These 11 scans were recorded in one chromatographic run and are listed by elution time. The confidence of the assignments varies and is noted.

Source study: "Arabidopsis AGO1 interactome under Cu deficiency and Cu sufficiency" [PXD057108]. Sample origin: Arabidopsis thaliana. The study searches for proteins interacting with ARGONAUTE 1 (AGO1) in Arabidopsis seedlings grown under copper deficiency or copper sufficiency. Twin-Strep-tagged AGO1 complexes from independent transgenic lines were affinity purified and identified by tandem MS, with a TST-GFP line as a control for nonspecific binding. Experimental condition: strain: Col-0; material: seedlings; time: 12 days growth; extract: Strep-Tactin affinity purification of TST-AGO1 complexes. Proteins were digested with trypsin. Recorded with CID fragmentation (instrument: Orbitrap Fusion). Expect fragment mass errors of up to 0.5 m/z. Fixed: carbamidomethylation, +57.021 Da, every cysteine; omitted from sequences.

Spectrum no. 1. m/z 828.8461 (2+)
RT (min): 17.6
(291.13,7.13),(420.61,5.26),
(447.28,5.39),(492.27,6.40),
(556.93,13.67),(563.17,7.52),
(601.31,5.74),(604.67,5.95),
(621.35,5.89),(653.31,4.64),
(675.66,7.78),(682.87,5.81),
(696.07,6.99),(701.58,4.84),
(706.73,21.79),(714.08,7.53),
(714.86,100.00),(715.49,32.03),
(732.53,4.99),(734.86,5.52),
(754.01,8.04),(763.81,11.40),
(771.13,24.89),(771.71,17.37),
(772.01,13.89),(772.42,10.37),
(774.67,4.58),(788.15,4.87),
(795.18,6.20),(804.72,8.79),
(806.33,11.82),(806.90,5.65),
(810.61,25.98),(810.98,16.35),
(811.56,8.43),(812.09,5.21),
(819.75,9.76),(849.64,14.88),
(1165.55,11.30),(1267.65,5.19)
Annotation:
ion	m/z
y4	447.28
y6	621.35
y8	849.64
y11	1165.55
b5	492.27
parent-H2O++	819.75
What it could be: {"SDSTTCGVNNSSDGQK": 0.90}
Chemical formula: C61H101N21O31S
Backbone bonds with an ion: 4 of 15
Source protein: Transcription factor bHLH128 (BHLH128, Q8H102)

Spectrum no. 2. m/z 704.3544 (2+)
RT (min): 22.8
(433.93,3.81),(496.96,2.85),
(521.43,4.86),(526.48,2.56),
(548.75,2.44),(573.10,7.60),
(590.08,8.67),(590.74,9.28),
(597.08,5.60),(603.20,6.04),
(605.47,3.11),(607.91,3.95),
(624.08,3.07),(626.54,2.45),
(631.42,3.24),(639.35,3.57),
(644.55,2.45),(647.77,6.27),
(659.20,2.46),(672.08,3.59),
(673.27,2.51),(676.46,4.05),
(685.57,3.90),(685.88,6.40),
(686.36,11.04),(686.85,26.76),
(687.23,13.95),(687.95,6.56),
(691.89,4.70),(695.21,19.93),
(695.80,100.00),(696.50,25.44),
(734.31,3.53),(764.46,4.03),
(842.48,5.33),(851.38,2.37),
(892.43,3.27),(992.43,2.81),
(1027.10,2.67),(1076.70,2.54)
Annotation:
ion	m/z
y5	521.43
y7	764.46
y9	992.43
parent-H2O++	695.80
What it could be: {"QASELDKDVTSSK": 0.90}
Chemical formula: C57H98N16O25
Backbone bonds with an ion: 3 of 12

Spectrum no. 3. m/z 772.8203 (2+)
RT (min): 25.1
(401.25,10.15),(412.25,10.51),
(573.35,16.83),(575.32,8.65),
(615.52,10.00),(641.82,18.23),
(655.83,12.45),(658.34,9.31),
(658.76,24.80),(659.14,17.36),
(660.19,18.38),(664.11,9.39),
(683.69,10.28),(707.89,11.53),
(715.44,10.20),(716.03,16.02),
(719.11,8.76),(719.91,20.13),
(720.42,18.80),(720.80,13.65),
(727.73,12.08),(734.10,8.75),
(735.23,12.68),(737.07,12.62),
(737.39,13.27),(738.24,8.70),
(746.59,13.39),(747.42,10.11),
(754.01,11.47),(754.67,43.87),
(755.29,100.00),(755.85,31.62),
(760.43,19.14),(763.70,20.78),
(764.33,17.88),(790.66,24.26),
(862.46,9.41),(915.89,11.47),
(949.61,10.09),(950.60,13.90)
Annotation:
ion	m/z
y5	573.35
y6	660.19
y8	862.46
y9	949.61
y12++	655.83
parent-H2O++	763.70
What it could be: {"SFNSCSDSSPAETR": 0.90}
Chemical formula: C60H93N19O27S
Backbone bonds with an ion: 5 of 13

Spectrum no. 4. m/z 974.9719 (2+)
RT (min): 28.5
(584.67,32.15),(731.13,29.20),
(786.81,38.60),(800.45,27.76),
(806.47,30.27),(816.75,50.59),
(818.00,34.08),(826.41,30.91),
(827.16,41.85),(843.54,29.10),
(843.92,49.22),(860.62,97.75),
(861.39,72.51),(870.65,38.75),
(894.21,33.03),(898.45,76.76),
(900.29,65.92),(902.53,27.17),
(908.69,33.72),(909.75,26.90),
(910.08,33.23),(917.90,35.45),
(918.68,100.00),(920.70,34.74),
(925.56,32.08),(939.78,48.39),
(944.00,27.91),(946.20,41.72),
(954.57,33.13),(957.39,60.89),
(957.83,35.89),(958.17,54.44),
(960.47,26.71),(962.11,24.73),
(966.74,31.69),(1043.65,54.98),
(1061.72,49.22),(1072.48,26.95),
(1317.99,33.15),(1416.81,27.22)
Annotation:
ion	m/z
y9	918.68
y13	1317.99
b9	960.47
y8-H2O	843.54
What it could be: {"MPSTSKQEAAGNDLTEAAK": 0.90}
Chemical formula: C79H133N23O32S
Backbone bonds with an ion: 3 of 18

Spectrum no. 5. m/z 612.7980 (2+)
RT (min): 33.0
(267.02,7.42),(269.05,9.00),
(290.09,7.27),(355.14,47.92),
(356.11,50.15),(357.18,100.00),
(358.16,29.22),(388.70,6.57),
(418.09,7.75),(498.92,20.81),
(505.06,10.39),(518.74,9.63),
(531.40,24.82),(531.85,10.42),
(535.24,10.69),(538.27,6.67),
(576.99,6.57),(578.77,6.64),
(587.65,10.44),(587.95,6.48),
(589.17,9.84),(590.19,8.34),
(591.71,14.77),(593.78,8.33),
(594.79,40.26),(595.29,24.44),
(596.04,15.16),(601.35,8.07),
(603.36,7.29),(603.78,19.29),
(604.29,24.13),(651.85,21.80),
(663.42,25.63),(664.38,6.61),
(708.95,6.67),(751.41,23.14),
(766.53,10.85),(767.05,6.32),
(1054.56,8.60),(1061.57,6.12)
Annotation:
ion	m/z
y2	290.09
y3	418.09
y6	751.41
y9	1054.56
y4 or b6	531.40
parent-H2O++	603.78
What it could be: {"LGSSEGYLQDR": 0.90}
Chemical formula: C51H81N15O20
Backbone bonds with an ion: 4 of 10

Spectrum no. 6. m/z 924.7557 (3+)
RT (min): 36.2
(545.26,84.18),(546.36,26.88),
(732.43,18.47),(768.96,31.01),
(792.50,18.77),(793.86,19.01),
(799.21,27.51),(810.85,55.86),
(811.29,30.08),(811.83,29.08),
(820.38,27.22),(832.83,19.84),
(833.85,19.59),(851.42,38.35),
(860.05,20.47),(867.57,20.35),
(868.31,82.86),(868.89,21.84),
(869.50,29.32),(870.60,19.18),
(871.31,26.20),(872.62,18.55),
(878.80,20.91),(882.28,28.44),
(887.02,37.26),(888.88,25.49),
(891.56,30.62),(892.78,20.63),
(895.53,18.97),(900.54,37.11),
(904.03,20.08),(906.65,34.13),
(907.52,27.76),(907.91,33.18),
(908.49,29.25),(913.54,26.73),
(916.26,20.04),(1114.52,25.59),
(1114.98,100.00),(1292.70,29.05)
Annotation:
ion	m/z
y9	851.42
y10	908.49
y14	1292.70
y23++	1114.98
b4	545.26
b15++	832.83
b16++	868.31
b4 13C	546.36
What it could be: {"SRWDPPPSESINNPSAEGGTDSGTGTR": 0.60}

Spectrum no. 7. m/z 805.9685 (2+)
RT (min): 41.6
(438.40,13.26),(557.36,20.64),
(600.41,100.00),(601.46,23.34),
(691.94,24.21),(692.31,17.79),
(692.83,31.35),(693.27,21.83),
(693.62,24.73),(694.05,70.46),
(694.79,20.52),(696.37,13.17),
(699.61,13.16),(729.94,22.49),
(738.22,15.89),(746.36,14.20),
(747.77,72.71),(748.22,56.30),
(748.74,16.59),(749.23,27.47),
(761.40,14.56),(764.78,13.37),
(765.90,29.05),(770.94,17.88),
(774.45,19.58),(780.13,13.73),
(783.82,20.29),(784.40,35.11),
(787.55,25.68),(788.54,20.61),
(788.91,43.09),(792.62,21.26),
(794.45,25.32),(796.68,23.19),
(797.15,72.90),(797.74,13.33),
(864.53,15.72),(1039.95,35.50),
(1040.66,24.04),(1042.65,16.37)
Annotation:
ion	m/z
y5	600.41
y6	699.61
y9	1042.65
y12++	692.83
b7-NH3	794.45
parent-H2O++	797.15
y5 13C	601.46
What it could be: {"LNVLEQNTVPSLRK": 0.90}
Chemical formula: C70H123N21O22
Backbone bonds with an ion: 4 of 13

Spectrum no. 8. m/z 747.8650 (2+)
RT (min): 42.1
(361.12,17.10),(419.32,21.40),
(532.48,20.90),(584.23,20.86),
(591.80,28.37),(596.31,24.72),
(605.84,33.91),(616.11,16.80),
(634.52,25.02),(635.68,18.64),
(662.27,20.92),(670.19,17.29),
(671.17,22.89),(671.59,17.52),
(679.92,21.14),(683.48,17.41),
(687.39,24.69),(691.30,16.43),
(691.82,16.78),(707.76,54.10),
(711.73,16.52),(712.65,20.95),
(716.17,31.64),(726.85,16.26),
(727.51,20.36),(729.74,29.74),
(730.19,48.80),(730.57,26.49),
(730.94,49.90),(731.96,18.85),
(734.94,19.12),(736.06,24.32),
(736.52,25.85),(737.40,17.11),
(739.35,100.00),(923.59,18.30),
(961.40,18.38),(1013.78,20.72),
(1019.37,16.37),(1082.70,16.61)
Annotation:
ion	m/z
y4	419.32
y5	532.48
parent-H2O++	739.35
What it could be: {"DGIQNSNSFLSQGK": 0.90}
Chemical formula: C62H99N19O24
Backbone bonds with an ion: 2 of 13

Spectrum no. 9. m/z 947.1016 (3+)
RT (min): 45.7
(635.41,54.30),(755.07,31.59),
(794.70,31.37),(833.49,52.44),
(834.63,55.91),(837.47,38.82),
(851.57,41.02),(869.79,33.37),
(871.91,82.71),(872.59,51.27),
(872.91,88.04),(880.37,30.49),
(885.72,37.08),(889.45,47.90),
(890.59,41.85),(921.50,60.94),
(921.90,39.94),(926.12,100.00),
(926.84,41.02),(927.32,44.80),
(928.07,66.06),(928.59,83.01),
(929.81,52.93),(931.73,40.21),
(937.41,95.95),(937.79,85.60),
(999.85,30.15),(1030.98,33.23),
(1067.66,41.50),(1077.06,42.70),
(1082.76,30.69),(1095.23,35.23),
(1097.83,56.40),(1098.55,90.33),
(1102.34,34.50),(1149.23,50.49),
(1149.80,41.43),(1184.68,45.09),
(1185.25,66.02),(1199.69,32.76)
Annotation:
ion	m/z
y14++	871.91
y18++	1098.55
y19++	1149.23
y20++	1184.68
What it could be: {"MQLVATHSNDPYVDDYYHQACLAK": 0.60}

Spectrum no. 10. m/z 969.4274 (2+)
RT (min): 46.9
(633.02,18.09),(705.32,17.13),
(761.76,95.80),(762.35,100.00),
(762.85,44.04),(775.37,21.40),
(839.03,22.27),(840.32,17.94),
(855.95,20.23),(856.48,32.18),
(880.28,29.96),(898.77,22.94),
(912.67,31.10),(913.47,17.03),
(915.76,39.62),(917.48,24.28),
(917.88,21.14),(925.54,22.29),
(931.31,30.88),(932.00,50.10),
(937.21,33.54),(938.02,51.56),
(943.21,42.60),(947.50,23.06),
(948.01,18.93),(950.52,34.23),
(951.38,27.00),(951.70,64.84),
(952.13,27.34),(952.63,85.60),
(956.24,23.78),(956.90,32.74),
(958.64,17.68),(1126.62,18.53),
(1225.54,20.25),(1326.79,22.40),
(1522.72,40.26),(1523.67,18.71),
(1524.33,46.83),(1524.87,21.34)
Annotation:
ion	m/z
y12	1522.72
y12++	761.76
y15++	912.67
b11	1126.62
y12 13C	1523.67
What it could be: {"GGGMIPNDQQQGCLCFR": 0.60}

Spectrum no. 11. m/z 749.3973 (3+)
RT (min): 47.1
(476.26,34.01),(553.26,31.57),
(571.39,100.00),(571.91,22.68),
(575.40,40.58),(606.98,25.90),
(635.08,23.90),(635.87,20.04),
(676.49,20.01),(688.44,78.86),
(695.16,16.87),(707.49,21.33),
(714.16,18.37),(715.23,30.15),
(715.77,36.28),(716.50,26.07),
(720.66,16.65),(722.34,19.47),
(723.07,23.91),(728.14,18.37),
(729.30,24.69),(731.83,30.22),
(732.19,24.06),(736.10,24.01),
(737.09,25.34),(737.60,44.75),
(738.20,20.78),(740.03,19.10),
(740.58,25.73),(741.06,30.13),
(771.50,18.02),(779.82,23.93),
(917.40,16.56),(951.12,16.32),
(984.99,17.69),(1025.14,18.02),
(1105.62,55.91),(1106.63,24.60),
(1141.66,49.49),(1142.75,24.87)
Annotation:
ion	m/z
y5	476.26
y6	575.40
y7	688.44
y11	1141.66
y11++	571.39
y12++	606.98
y14++	731.83
b10	1105.62
b10++	553.26
b10 13C	1106.63
y11 13C	1142.75
What it could be: {"LKEENGLSYAPDQILVSNGAK": 0.90}
Chemical formula: C98H160N26O34
Backbone bonds with an ion: 6 of 20